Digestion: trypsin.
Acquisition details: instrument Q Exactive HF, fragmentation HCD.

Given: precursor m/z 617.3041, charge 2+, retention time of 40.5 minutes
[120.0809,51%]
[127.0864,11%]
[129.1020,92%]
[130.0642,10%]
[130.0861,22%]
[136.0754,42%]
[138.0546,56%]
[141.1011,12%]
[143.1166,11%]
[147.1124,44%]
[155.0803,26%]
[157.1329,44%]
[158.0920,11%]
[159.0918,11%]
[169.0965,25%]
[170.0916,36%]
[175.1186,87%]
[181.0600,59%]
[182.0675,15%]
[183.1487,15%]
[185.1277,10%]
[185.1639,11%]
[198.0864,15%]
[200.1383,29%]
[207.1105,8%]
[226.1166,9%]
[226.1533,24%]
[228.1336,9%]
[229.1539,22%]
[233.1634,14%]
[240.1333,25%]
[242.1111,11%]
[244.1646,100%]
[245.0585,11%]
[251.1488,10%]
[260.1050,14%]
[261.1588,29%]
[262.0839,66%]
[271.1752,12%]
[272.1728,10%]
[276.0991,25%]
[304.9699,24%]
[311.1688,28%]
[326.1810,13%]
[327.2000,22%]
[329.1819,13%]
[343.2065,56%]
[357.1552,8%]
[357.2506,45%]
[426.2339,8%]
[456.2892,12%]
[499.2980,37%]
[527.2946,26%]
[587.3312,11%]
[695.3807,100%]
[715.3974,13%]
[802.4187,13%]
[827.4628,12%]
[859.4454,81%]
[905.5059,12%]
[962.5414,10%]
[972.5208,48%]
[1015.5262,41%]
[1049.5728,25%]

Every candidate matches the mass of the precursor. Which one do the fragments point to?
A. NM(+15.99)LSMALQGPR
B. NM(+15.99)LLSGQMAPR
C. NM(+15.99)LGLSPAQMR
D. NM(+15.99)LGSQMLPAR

NM(+15.99)LGSQMLPAR, choice D. Ion types: b and y; matched: 5 for A, 6 for B, 5 for C and 9 for D.

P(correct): 99%
Ion assignments:
m/z 158.0920: y1-NH3
m/z 175.1186: y1
m/z 198.0864: b2-CH4SO
m/z 245.0585: b2-NH3
m/z 262.0839: b2
m/z 311.1688: b3-CH4SO
m/z 326.1810: y3-NH3
m/z 343.2065: y3
m/z 357.1552: b3-H2O
m/z 456.2892: y4
m/z 587.3312: y5
m/z 715.3974: y6
m/z 802.4187: y7
m/z 859.4454: y8
m/z 972.5208: y9